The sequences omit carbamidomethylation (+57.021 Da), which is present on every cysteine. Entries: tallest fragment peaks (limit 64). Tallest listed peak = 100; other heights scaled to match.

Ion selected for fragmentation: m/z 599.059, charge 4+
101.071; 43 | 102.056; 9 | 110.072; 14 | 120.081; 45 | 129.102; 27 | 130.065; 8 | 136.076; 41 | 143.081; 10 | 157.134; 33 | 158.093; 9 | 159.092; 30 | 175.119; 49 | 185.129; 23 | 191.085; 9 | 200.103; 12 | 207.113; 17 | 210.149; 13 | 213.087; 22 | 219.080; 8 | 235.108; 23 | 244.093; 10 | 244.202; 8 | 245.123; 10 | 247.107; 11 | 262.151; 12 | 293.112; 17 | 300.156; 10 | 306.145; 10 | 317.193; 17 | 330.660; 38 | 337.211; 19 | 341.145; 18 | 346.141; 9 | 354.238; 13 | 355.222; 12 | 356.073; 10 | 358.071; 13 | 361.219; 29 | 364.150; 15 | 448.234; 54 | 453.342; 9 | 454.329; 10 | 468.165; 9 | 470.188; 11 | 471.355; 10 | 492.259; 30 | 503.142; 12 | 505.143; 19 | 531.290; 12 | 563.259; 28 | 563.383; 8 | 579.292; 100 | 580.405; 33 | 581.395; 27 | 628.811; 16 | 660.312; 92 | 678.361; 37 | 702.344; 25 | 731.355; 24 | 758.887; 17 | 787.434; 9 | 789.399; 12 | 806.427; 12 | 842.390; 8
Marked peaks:
579.292: y5
175.119: y1
120.081: Imm-F
101.071: Imm-Q
678.361: y6
492.259: y4
361.219: y3
702.344: b12^2+
341.145: internal-QPD
758.887: b13^2+
628.811: b11^2+
806.427: y7
789.399: y7-NH3
262.151: y2
470.188: internal-PDQE
245.123: y2-NH3
102.056: Imm-E
158.093: y1-NH3
787.434: b7
Likeliest peptide: KLDSSKQPDQEFLAQVSMVSR
Estimated probability: 99%
Measured neutral mass: 2392.207 Da; Residues whose order the peaks leave open: K1-Q7, P8-E11

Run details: The protein sample was treated with trypsin for digestion. The instrument was Q Exactive HF, and the fragmentation method was HCD.